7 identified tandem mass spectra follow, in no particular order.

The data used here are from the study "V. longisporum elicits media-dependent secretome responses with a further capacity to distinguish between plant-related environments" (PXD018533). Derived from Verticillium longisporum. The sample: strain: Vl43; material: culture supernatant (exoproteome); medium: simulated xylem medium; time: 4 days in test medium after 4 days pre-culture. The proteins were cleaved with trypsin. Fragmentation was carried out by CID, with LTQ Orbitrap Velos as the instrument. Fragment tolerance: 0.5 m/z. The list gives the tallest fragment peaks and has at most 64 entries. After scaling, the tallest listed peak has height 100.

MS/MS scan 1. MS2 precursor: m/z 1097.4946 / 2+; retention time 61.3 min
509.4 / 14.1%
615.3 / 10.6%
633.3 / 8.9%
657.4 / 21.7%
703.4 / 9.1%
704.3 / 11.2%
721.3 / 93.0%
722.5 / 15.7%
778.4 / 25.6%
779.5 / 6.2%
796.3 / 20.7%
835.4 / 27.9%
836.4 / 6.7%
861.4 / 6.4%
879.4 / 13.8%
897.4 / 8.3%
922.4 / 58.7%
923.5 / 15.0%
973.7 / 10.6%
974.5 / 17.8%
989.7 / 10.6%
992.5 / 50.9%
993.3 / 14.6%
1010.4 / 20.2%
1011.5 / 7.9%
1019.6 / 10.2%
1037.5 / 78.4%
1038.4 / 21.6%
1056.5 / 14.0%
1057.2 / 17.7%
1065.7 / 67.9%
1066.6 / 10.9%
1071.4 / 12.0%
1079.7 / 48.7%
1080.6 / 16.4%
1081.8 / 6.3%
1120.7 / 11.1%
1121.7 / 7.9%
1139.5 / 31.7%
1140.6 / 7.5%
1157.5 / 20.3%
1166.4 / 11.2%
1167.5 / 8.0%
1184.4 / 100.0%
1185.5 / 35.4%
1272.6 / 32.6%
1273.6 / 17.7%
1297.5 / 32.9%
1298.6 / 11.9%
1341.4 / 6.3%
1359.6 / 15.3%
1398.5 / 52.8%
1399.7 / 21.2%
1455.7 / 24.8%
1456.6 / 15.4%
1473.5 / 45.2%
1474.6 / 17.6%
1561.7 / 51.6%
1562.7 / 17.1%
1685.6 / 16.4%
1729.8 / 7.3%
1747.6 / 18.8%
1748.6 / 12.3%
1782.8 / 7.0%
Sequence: TPTFWYTLFDSNPDNTM(ox)K
Est. probability: 0.99
Close rivals: -
PTMs: oxidation on M17 | Elemental formula: C100H140N22O32S | Intensity explained: 79% | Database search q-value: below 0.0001 | Observed mass: 2192.975 Da | Residues whose order the peaks leave open: T1-F4, P13-D14, N15-K18
Interpreted peaks:
509.4 / 14.1% (y4)
615.3 / 10.6% (b5-H2O)
633.3 / 8.9% (b5)
657.4 / 21.7% (unknown)
703.4 / 9.1% (y6-H2O)
704.3 / 11.2% (y6-NH3)
721.3 / 93.0% (y6)
722.5 / 15.7% (y6 isotope)
778.4 / 25.6% (b6-H2O)
779.5 / 6.2% (b6-H2O isotope)
796.3 / 20.7% (b6)
835.4 / 27.9% (y7)
836.4 / 6.7% (y7 isotope)
861.4 / 6.4% (unknown)
879.4 / 13.8% (b7-H2O)
897.4 / 8.3% (b7)
922.4 / 58.7% (y8)
923.5 / 15.0% (y8 isotope)
973.7 / 10.6% (unknown)
974.5 / 17.8% (unknown)
989.7 / 10.6% (unknown)
992.5 / 50.9% (b8-H2O)
993.3 / 14.6% (b8-H2O isotope)
1010.4 / 20.2% (b8)
1011.5 / 7.9% (b8 isotope)
1019.6 / 10.2% (unknown)
1037.5 / 78.4% (y9)
1038.4 / 21.6% (y9 isotope)
1056.5 / 14.0% (unknown)
1057.2 / 17.7% (unknown)
1065.7 / 67.9% (unknown)
1066.6 / 10.9% (unknown)
1071.4 / 12.0% (unknown)
1079.7 / 48.7% (unknown)
1080.6 / 16.4% (unknown)
1081.8 / 6.3% (unknown)
1120.7 / 11.1% (unknown)
1121.7 / 7.9% (unknown)
1139.5 / 31.7% (b9-H2O)
1140.6 / 7.5% (b9-H2O isotope)
1157.5 / 20.3% (b9)
1166.4 / 11.2% (y10-H2O)
1167.5 / 8.0% (y10-H2O isotope)
1184.4 / 100.0% (y10)
1185.5 / 35.4% (y10 isotope)
1272.6 / 32.6% (b10)
1273.6 / 17.7% (b10 isotope)
1297.5 / 32.9% (y11)
1298.6 / 11.9% (y11 isotope)
1341.4 / 6.3% (b11-H2O)
1359.6 / 15.3% (b11)
1398.5 / 52.8% (y12)
1399.7 / 21.2% (y12 isotope)
1455.7 / 24.8% (b12-H2O)
1456.6 / 15.4% (unknown)
1473.5 / 45.2% (b12)
1474.6 / 17.6% (b12 isotope)
1561.7 / 51.6% (y13)
1562.7 / 17.1% (y13 isotope)
1685.6 / 16.4% (b14)
1729.8 / 7.3% (y14-H2O)
1747.6 / 18.8% (y14)
1748.6 / 12.3% (y14 isotope)
1782.8 / 7.0% (b15-NH3)

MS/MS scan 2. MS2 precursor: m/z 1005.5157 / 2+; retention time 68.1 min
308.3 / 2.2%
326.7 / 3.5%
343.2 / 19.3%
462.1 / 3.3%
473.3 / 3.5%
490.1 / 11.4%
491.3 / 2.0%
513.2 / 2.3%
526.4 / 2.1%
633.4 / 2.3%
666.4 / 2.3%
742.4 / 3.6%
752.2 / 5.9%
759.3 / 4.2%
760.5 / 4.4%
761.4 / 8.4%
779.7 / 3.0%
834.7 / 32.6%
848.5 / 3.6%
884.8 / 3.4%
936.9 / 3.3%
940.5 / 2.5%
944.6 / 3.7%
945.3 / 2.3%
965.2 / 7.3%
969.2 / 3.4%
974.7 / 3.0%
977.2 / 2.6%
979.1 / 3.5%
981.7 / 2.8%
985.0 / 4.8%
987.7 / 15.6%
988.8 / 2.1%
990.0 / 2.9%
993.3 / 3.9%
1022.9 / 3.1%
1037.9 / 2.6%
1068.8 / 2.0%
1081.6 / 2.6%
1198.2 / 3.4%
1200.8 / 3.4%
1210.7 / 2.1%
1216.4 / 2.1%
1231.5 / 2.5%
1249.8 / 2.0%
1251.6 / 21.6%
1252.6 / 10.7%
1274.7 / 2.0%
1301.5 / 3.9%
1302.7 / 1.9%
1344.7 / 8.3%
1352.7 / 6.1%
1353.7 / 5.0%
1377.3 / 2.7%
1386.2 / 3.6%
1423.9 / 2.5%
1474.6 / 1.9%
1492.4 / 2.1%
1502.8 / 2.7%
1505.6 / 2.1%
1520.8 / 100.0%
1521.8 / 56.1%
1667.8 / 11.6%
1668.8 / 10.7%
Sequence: NEVFPATPFEVIFSLDGK
Est. probability: 0.90
Close rivals: -
PTMs: none | Elemental formula: C95H140N20O28 | Intensity explained: 68% | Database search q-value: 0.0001 | Observed mass: 2009.017 Da | Residues whose order the peaks leave open: N1-V3, P5-A6, P8-V11, F13-K18
Interpreted peaks:
308.3 / 2.2% (unknown)
326.7 / 3.5% (unknown)
343.2 / 19.3% (b3)
462.1 / 3.3% (unknown)
473.3 / 3.5% (unknown)
490.1 / 11.4% (b4)
491.3 / 2.0% (b4 isotope)
513.2 / 2.3% (unknown)
526.4 / 2.1% (unknown)
633.4 / 2.3% (unknown)
666.4 / 2.3% (y6)
742.4 / 3.6% (b7-NH3)
752.2 / 5.9% (unknown)
759.3 / 4.2% (b7)
760.5 / 4.4% (unknown)
761.4 / 8.4% (y7-H2O or y14++)
779.7 / 3.0% (unknown)
834.7 / 32.6% (y15++)
848.5 / 3.6% (unknown)
884.8 / 3.4% (unknown)
936.9 / 3.3% (unknown)
940.5 / 2.5% (unknown)
944.6 / 3.7% (unknown)
945.3 / 2.3% (unknown)
965.2 / 7.3% (unknown)
969.2 / 3.4% (unknown)
974.7 / 3.0% (unknown)
977.2 / 2.6% (unknown)
979.1 / 3.5% (unknown)
981.7 / 2.8% (unknown)
985.0 / 4.8% (unknown)
987.7 / 15.6% (unknown)
988.8 / 2.1% (unknown)
990.0 / 2.9% (unknown)
993.3 / 3.9% (unknown)
1022.9 / 3.1% (unknown)
1037.9 / 2.6% (unknown)
1068.8 / 2.0% (unknown)
1081.6 / 2.6% (unknown)
1198.2 / 3.4% (unknown)
1200.8 / 3.4% (unknown)
1210.7 / 2.1% (unknown)
1216.4 / 2.1% (unknown)
1231.5 / 2.5% (b11)
1249.8 / 2.0% (unknown)
1251.6 / 21.6% (y11)
1252.6 / 10.7% (y11 isotope)
1274.7 / 2.0% (unknown)
1301.5 / 3.9% (unknown)
1302.7 / 1.9% (unknown)
1344.7 / 8.3% (b12)
1352.7 / 6.1% (y12)
1353.7 / 5.0% (y12 isotope)
1377.3 / 2.7% (unknown)
1386.2 / 3.6% (unknown)
1423.9 / 2.5% (unknown)
1474.6 / 1.9% (unknown)
1492.4 / 2.1% (unknown)
1502.8 / 2.7% (y14-H2O)
1505.6 / 2.1% (unknown)
1520.8 / 100.0% (y14)
1521.8 / 56.1% (y14 isotope)
1667.8 / 11.6% (y15)
1668.8 / 10.7% (y15 isotope)

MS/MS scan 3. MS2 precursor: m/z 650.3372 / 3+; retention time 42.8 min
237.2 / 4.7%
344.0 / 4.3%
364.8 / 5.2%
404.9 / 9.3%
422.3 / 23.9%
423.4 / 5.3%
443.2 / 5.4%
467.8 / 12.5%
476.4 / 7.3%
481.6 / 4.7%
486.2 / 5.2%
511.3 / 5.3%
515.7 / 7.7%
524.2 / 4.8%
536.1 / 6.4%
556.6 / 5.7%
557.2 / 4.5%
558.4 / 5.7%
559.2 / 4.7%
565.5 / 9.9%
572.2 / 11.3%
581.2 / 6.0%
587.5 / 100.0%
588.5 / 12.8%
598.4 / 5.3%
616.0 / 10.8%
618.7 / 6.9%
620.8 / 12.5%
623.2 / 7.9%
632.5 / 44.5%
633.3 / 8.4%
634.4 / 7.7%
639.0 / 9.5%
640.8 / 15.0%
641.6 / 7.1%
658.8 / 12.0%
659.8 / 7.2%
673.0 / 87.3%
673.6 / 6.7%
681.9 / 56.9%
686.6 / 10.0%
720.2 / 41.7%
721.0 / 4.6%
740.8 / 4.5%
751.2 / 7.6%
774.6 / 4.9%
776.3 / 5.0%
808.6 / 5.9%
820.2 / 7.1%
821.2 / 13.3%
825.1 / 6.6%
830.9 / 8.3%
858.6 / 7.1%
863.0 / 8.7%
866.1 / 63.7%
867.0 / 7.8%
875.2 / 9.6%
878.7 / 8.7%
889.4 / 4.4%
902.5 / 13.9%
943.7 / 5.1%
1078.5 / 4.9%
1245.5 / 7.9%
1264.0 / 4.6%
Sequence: TVAGSSLGFNIDTVPNTGAK
Est. probability: 0.90
Close rivals: -
PTMs: none | Elemental formula: C84H137N23O30 | Intensity explained: 52% | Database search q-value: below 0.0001 | Observed mass: 1947.990 Da | Residues whose order the peaks leave open: T1-V2, A3-G8, D12-T13, P15-K20
Interpreted peaks:
237.2 / 4.7% (unknown)
344.0 / 4.3% (unknown)
364.8 / 5.2% (unknown)
404.9 / 9.3% (unknown)
422.3 / 23.9% (unknown)
423.4 / 5.3% (unknown)
443.2 / 5.4% (unknown)
467.8 / 12.5% (b10++)
476.4 / 7.3% (unknown)
481.6 / 4.7% (unknown)
486.2 / 5.2% (unknown)
511.3 / 5.3% (unknown)
515.7 / 7.7% (unknown)
524.2 / 4.8% (unknown)
536.1 / 6.4% (unknown)
556.6 / 5.7% (unknown)
557.2 / 4.5% (unknown)
558.4 / 5.7% (unknown)
559.2 / 4.7% (unknown)
565.5 / 9.9% (y11++)
572.2 / 11.3% (unknown)
581.2 / 6.0% (unknown)
587.5 / 100.0% (y6)
588.5 / 12.8% (y6 isotope)
598.4 / 5.3% (b7-H2O)
616.0 / 10.8% (unknown)
618.7 / 6.9% (unknown)
620.8 / 12.5% (unknown)
623.2 / 7.9% (unknown)
632.5 / 44.5% (b13++)
633.3 / 8.4% (unknown)
634.4 / 7.7% (unknown)
639.0 / 9.5% (y12++)
640.8 / 15.0% (unknown)
641.6 / 7.1% (unknown)
658.8 / 12.0% (unknown)
659.8 / 7.2% (unknown)
673.0 / 87.3% (b14-H2O++)
673.6 / 6.7% (unknown)
681.9 / 56.9% (b14++)
686.6 / 10.0% (y7)
720.2 / 41.7% (unknown)
721.0 / 4.6% (unknown)
740.8 / 4.5% (unknown)
751.2 / 7.6% (unknown)
774.6 / 4.9% (unknown)
776.3 / 5.0% (unknown)
808.6 / 5.9% (unknown)
820.2 / 7.1% (unknown)
821.2 / 13.3% (unknown)
825.1 / 6.6% (unknown)
830.9 / 8.3% (unknown)
858.6 / 7.1% (unknown)
863.0 / 8.7% (unknown)
866.1 / 63.7% (y18-H2O++ or b18++)
867.0 / 7.8% (unknown)
875.2 / 9.6% (y18++)
878.7 / 8.7% (unknown)
889.4 / 4.4% (unknown)
902.5 / 13.9% (y9)
943.7 / 5.1% (unknown)
1078.5 / 4.9% (unknown)
1245.5 / 7.9% (unknown)
1264.0 / 4.6% (unknown)

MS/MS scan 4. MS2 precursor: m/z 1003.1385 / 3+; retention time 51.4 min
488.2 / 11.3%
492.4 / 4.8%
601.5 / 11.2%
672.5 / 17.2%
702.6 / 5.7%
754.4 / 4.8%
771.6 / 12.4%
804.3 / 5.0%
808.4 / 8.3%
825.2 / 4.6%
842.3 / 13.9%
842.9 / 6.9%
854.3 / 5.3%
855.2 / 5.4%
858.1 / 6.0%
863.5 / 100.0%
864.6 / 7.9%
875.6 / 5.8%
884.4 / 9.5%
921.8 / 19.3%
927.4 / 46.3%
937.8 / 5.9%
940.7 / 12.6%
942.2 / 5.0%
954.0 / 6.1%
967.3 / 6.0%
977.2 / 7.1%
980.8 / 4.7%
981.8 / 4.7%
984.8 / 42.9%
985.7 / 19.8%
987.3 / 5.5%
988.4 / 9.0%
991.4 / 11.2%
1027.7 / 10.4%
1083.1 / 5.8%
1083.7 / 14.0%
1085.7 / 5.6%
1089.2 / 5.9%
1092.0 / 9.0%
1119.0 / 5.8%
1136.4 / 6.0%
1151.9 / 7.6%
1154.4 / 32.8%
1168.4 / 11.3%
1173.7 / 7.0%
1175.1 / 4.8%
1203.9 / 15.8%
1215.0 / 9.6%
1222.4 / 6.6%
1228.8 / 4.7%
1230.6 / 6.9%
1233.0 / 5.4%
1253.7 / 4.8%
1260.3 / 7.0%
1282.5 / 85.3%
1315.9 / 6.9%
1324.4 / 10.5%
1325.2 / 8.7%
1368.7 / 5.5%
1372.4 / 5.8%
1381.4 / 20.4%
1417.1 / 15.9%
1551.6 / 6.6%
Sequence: VSDVM(ox)NYEAEQPGANDDASGVAVALELAR
Est. probability: 0.90
Close rivals: -
PTMs: oxidation on M5 | Elemental formula: C125H199N35O49S | Intensity explained: 59% | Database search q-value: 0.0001 | Observed mass: 3006.394 Da | Residues whose order the peaks leave open: V1-M5, A9-E10, P12-A18, S19-V21, E26-L27
Interpreted peaks:
488.2 / 11.3% (y4)
492.4 / 4.8% (unknown)
601.5 / 11.2% (y5)
672.5 / 17.2% (y6)
702.6 / 5.7% (unknown)
754.4 / 4.8% (unknown)
771.6 / 12.4% (y7)
804.3 / 5.0% (unknown)
808.4 / 8.3% (b7-NH3)
825.2 / 4.6% (b7)
842.3 / 13.9% (y8)
842.9 / 6.9% (unknown)
854.3 / 5.3% (unknown)
855.2 / 5.4% (unknown)
858.1 / 6.0% (unknown)
863.5 / 100.0% (y18++)
864.6 / 7.9% (unknown)
875.6 / 5.8% (unknown)
884.4 / 9.5% (unknown)
921.8 / 19.3% (unknown)
927.4 / 46.3% (y19++)
937.8 / 5.9% (unknown)
940.7 / 12.6% (unknown)
942.2 / 5.0% (unknown)
954.0 / 6.1% (unknown)
967.3 / 6.0% (unknown)
977.2 / 7.1% (unknown)
980.8 / 4.7% (unknown)
981.8 / 4.7% (unknown)
984.8 / 42.9% (unknown)
985.7 / 19.8% (unknown)
987.3 / 5.5% (unknown)
988.4 / 9.0% (unknown)
991.4 / 11.2% (unknown)
1027.7 / 10.4% (y21++)
1083.1 / 5.8% (unknown)
1083.7 / 14.0% (b21++ or y22-NH3++)
1085.7 / 5.6% (y11)
1089.2 / 5.9% (unknown)
1092.0 / 9.0% (y22++)
1119.0 / 5.8% (b22++)
1136.4 / 6.0% (b10-H2O)
1151.9 / 7.6% (unknown)
1154.4 / 32.8% (b10)
1168.4 / 11.3% (b23++)
1173.7 / 7.0% (y23++)
1175.1 / 4.8% (unknown)
1203.9 / 15.8% (b24++)
1215.0 / 9.6% (unknown)
1222.4 / 6.6% (unknown)
1228.8 / 4.7% (unknown)
1230.6 / 6.9% (y24++)
1233.0 / 5.4% (unknown)
1253.7 / 4.8% (y13-H2O)
1260.3 / 7.0% (unknown)
1282.5 / 85.3% (b11)
1315.9 / 6.9% (unknown)
1324.4 / 10.5% (unknown)
1325.2 / 8.7% (unknown)
1368.7 / 5.5% (unknown)
1372.4 / 5.8% (unknown)
1381.4 / 20.4% (b27++)
1417.1 / 15.9% (b28++)
1551.6 / 6.6% (unknown)

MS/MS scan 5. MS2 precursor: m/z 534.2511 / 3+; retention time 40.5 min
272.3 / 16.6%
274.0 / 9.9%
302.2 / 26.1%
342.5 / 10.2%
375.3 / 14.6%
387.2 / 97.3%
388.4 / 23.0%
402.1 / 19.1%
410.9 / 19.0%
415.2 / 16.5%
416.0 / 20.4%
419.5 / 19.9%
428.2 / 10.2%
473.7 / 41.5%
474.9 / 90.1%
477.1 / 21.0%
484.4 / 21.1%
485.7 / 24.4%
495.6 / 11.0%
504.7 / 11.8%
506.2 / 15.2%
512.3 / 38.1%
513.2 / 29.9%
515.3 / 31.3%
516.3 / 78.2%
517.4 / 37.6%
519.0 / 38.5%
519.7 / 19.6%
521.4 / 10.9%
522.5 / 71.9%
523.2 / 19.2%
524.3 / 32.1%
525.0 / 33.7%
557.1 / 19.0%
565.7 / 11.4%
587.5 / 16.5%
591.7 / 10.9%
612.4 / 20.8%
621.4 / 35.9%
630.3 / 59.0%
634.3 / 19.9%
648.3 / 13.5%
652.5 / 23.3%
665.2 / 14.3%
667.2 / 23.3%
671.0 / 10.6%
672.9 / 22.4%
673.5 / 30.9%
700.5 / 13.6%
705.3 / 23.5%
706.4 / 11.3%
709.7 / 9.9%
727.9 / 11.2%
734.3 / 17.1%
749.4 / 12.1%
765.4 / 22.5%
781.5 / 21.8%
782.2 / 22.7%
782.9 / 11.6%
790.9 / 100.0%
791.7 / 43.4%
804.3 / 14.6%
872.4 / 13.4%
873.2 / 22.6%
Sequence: AGNVEYFATDNFPR
Est. probability: 0.99
Close rivals: -
PTMs: none | Elemental formula: C72H101N19O23 | Intensity explained: 15% | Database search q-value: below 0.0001 | Observed mass: 1599.731 Da | Residues whose order the peaks leave open: G2-V4, D10-N11, P13-R14
Interpreted peaks:
272.3 / 16.6% (y2)
274.0 / 9.9% (unknown)
302.2 / 26.1% (unknown)
342.5 / 10.2% (unknown)
375.3 / 14.6% (unknown)
387.2 / 97.3% (unknown)
388.4 / 23.0% (unknown)
402.1 / 19.1% (unknown)
410.9 / 19.0% (y7++)
415.2 / 16.5% (unknown)
416.0 / 20.4% (unknown)
419.5 / 19.9% (unknown)
428.2 / 10.2% (unknown)
473.7 / 41.5% (unknown)
474.9 / 90.1% (unknown)
477.1 / 21.0% (unknown)
484.4 / 21.1% (y8++)
485.7 / 24.4% (unknown)
495.6 / 11.0% (unknown)
504.7 / 11.8% (unknown)
506.2 / 15.2% (unknown)
512.3 / 38.1% (unknown)
513.2 / 29.9% (unknown)
515.3 / 31.3% (y4-H2O)
516.3 / 78.2% (unknown)
517.4 / 37.6% (unknown)
519.0 / 38.5% (unknown)
519.7 / 19.6% (unknown)
521.4 / 10.9% (unknown)
522.5 / 71.9% (unknown)
523.2 / 19.2% (unknown)
524.3 / 32.1% (unknown)
525.0 / 33.7% (unknown)
557.1 / 19.0% (unknown)
565.7 / 11.4% (y9++)
587.5 / 16.5% (unknown)
591.7 / 10.9% (b11++)
612.4 / 20.8% (unknown)
621.4 / 35.9% (unknown)
630.3 / 59.0% (y10++)
634.3 / 19.9% (b6)
648.3 / 13.5% (y5)
652.5 / 23.3% (unknown)
665.2 / 14.3% (b12++)
667.2 / 23.3% (unknown)
671.0 / 10.6% (unknown)
672.9 / 22.4% (unknown)
673.5 / 30.9% (unknown)
700.5 / 13.6% (unknown)
705.3 / 23.5% (unknown)
706.4 / 11.3% (unknown)
709.7 / 9.9% (unknown)
727.9 / 11.2% (unknown)
734.3 / 17.1% (unknown)
749.4 / 12.1% (y6)
765.4 / 22.5% (y13++)
781.5 / 21.8% (unknown)
782.2 / 22.7% (unknown)
782.9 / 11.6% (unknown)
790.9 / 100.0% (unknown)
791.7 / 43.4% (unknown)
804.3 / 14.6% (unknown)
872.4 / 13.4% (unknown)
873.2 / 22.6% (unknown)

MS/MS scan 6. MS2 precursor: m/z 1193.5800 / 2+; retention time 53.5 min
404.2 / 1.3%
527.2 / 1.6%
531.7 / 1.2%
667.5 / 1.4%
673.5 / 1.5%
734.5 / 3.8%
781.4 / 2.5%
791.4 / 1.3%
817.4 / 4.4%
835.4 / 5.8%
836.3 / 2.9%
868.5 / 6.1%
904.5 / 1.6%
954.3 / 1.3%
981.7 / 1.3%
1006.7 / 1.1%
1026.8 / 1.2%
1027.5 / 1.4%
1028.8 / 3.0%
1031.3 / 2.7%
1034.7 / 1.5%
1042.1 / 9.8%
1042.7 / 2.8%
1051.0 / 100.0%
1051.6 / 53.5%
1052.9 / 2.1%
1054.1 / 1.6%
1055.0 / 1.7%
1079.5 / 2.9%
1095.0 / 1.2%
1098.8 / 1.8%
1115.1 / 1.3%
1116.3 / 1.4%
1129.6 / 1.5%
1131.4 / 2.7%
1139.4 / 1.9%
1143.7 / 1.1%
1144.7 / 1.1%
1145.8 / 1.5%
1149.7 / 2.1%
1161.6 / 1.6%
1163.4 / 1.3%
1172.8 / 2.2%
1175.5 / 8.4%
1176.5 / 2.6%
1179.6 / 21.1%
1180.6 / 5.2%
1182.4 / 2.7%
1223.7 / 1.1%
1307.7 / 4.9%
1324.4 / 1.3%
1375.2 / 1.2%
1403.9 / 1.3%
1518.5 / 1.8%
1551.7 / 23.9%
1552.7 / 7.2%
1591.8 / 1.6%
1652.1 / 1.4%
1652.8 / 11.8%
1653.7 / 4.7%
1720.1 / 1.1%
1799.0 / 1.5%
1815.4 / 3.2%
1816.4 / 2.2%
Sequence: VWPGMYTPFQPTLSGGGGSGYVK
Est. probability: 0.99
Close rivals: -
PTMs: none | Elemental formula: C111H160N26O31S | Intensity explained: 60% | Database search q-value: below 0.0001 | Observed mass: 2385.145 Da | Residues whose order the peaks leave open: V1-W2, P3-Y6, P8-F9, Q10-L13, G15-K23
Interpreted peaks:
404.2 / 1.3% (unknown)
527.2 / 1.6% (unknown)
531.7 / 1.2% (unknown)
667.5 / 1.4% (unknown)
673.5 / 1.5% (unknown)
734.5 / 3.8% (b6)
781.4 / 2.5% (y9)
791.4 / 1.3% (unknown)
817.4 / 4.4% (b7-H2O)
835.4 / 5.8% (b7)
836.3 / 2.9% (b7 isotope)
868.5 / 6.1% (y10)
904.5 / 1.6% (unknown)
954.3 / 1.3% (unknown)
981.7 / 1.3% (unknown)
1006.7 / 1.1% (unknown)
1026.8 / 1.2% (unknown)
1027.5 / 1.4% (unknown)
1028.8 / 3.0% (unknown)
1031.3 / 2.7% (unknown)
1034.7 / 1.5% (unknown)
1042.1 / 9.8% (y21-H2O++)
1042.7 / 2.8% (unknown)
1051.0 / 100.0% (y21++)
1051.6 / 53.5% (unknown)
1052.9 / 2.1% (unknown)
1054.1 / 1.6% (unknown)
1055.0 / 1.7% (unknown)
1079.5 / 2.9% (b9)
1095.0 / 1.2% (unknown)
1098.8 / 1.8% (unknown)
1115.1 / 1.3% (unknown)
1116.3 / 1.4% (unknown)
1129.6 / 1.5% (unknown)
1131.4 / 2.7% (unknown)
1139.4 / 1.9% (unknown)
1143.7 / 1.1% (unknown)
1144.7 / 1.1% (unknown)
1145.8 / 1.5% (unknown)
1149.7 / 2.1% (unknown)
1161.6 / 1.6% (unknown)
1163.4 / 1.3% (unknown)
1172.8 / 2.2% (unknown)
1175.5 / 8.4% (unknown)
1176.5 / 2.6% (unknown)
1179.6 / 21.1% (y13 or a10)
1180.6 / 5.2% (unknown)
1182.4 / 2.7% (unknown)
1223.7 / 1.1% (unknown)
1307.7 / 4.9% (y14)
1324.4 / 1.3% (unknown)
1375.2 / 1.2% (unknown)
1403.9 / 1.3% (unknown)
1518.5 / 1.8% (unknown)
1551.7 / 23.9% (y16)
1552.7 / 7.2% (y16 isotope)
1591.8 / 1.6% (unknown)
1652.1 / 1.4% (unknown)
1652.8 / 11.8% (y17)
1653.7 / 4.7% (y17 isotope)
1720.1 / 1.1% (unknown)
1799.0 / 1.5% (unknown)
1815.4 / 3.2% (unknown)
1816.4 / 2.2% (unknown)

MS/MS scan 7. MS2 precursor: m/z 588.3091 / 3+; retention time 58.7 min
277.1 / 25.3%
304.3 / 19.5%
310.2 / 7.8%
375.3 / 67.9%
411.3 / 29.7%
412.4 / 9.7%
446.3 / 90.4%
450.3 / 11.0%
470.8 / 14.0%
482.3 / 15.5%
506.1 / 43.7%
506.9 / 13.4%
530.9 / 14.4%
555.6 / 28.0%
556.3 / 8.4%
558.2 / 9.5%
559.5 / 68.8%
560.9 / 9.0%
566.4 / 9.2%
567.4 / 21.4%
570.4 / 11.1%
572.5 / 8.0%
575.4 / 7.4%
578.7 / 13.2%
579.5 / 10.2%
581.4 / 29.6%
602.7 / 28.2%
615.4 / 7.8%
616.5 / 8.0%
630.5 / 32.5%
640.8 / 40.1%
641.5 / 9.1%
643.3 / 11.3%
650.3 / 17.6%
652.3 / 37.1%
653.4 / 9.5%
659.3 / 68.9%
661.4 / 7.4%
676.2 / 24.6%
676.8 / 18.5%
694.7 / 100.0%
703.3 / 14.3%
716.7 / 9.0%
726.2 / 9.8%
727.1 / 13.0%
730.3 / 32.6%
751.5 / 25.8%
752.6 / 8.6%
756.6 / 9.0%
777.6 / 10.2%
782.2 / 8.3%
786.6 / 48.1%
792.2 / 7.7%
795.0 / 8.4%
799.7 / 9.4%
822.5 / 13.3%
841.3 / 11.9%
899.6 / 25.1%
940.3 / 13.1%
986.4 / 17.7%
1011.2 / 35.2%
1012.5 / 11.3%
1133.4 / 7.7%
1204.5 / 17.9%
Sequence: SLLQFNPDAFAIAAER
Est. probability: 0.99
Close rivals: -
PTMs: none | Elemental formula: C80H123N21O24 | Intensity explained: 41% | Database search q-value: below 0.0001 | Observed mass: 1761.905 Da | Residues whose order the peaks leave open: S1-L2, L3-Q4, F5-N6, D8-A9
Interpreted peaks:
277.1 / 25.3% (unknown)
304.3 / 19.5% (y2)
310.2 / 7.8% (unknown)
375.3 / 67.9% (y3)
411.3 / 29.7% (unknown)
412.4 / 9.7% (unknown)
446.3 / 90.4% (y4)
450.3 / 11.0% (unknown)
470.8 / 14.0% (unknown)
482.3 / 15.5% (y9++)
506.1 / 43.7% (unknown)
506.9 / 13.4% (unknown)
530.9 / 14.4% (y10++)
555.6 / 28.0% (unknown)
556.3 / 8.4% (unknown)
558.2 / 9.5% (unknown)
559.5 / 68.8% (y5)
560.9 / 9.0% (unknown)
566.4 / 9.2% (unknown)
567.4 / 21.4% (b10++)
570.4 / 11.1% (unknown)
572.5 / 8.0% (unknown)
575.4 / 7.4% (unknown)
578.7 / 13.2% (unknown)
579.5 / 10.2% (unknown)
581.4 / 29.6% (unknown)
602.7 / 28.2% (unknown)
615.4 / 7.8% (unknown)
616.5 / 8.0% (unknown)
630.5 / 32.5% (y6)
640.8 / 40.1% (unknown)
641.5 / 9.1% (unknown)
643.3 / 11.3% (unknown)
650.3 / 17.6% (unknown)
652.3 / 37.1% (unknown)
653.4 / 9.5% (unknown)
659.3 / 68.9% (b12++)
661.4 / 7.4% (y12++)
676.2 / 24.6% (unknown)
676.8 / 18.5% (unknown)
694.7 / 100.0% (b13++)
703.3 / 14.3% (unknown)
716.7 / 9.0% (unknown)
726.2 / 9.8% (unknown)
727.1 / 13.0% (unknown)
730.3 / 32.6% (b14++)
751.5 / 25.8% (unknown)
752.6 / 8.6% (unknown)
756.6 / 9.0% (unknown)
777.6 / 10.2% (y7)
782.2 / 8.3% (y14++)
786.6 / 48.1% (unknown)
792.2 / 7.7% (unknown)
795.0 / 8.4% (b15++)
799.7 / 9.4% (unknown)
822.5 / 13.3% (unknown)
841.3 / 11.9% (unknown)
899.6 / 25.1% (unknown)
940.3 / 13.1% (unknown)
986.4 / 17.7% (unknown)
1011.2 / 35.2% (unknown)
1012.5 / 11.3% (unknown)
1133.4 / 7.7% (unknown)
1204.5 / 17.9% (unknown)